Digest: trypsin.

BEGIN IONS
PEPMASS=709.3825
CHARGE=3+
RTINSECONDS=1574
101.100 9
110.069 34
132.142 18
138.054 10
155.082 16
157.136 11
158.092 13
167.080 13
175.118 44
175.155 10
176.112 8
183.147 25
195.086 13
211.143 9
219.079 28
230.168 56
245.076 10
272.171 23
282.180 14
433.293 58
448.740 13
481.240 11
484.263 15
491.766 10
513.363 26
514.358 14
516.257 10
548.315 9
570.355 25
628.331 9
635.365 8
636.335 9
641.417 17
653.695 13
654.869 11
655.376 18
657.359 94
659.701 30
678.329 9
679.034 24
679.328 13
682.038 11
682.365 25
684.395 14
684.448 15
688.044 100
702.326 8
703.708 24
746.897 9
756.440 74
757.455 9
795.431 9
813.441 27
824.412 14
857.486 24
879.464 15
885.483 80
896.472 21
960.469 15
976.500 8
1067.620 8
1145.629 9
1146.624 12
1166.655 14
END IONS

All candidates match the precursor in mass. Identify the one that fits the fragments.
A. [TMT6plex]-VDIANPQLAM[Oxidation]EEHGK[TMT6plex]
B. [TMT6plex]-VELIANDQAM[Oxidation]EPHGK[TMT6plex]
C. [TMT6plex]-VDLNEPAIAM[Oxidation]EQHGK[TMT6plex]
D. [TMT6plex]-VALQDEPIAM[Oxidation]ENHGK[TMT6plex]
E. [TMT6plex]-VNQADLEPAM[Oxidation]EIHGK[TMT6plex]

Option D, [TMT6plex]-VALQDEPIAM[Oxidation]ENHGK[TMT6plex]. The counts of b and y ions that match are 2 for A, 3 for B, 2 for C, 11 for D and 2 for E.

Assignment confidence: 0.99
Peak labels: 688.044 = precursor-CH4SO^3 | 885.483 = b6 | 756.440 = b5 | 433.293 = y2 | 230.168 = cleaved tag | 110.069 = imm(H) | 813.441 = y5 | 513.363 = b3 | 570.355 = y3 | 857.486 = a6 | 703.708 = precursor-NH3^3 | 896.472 = y6-CH4SO | 641.417 = b4 | 960.469 = y6 | 684.395 = y4 | 1166.655 = b9 | 282.180 = int(PIA) | 516.257 = y7^2 | 795.431 = y5-H2O